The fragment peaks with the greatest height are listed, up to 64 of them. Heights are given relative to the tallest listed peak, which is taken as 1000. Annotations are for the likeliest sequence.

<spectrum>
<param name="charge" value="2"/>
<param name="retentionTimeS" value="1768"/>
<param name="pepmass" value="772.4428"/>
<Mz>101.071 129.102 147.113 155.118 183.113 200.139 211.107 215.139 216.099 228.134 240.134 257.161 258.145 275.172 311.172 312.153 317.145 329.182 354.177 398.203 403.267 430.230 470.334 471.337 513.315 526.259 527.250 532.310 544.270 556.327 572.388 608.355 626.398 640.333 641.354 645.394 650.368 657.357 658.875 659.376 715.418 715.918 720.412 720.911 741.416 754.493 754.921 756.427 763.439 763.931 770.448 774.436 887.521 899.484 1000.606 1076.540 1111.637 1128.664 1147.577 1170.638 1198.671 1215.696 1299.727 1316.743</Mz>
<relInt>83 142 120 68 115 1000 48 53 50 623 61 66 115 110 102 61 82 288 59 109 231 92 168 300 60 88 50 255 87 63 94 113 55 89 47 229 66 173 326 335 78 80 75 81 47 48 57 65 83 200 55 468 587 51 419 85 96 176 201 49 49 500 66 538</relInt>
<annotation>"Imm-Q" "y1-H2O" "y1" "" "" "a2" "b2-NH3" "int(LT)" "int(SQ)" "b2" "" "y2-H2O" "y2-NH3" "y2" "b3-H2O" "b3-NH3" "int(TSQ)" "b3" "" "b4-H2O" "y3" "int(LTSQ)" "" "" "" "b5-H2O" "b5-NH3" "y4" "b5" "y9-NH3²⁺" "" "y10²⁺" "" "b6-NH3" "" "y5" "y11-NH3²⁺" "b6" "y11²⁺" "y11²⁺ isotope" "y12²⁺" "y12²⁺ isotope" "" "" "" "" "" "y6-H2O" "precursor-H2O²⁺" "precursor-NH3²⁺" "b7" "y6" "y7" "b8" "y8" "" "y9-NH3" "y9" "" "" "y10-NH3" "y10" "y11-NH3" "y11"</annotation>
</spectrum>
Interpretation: NLTSQLIEIEKQK
Estimated confidence: confident
Could also be: none close
Modifications: none
Molecular formula: C67H118N18O23
Backbone bonds with an ion: 12 of 12
Protein: Putative outer membrane protein (Celly_1932, F0RD54)
Taxon: Cellulophaga lytica

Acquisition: Species listed for the study: Cellulophaga lytica and Pseudosulfitobacter pseudonitzschiae. Recorded for this sample: material: cells from agar colonies; medium: RMAR agar (1.2% agar). Digest: trypsin. Acquired on Orbitrap Exploris 480 with HCD.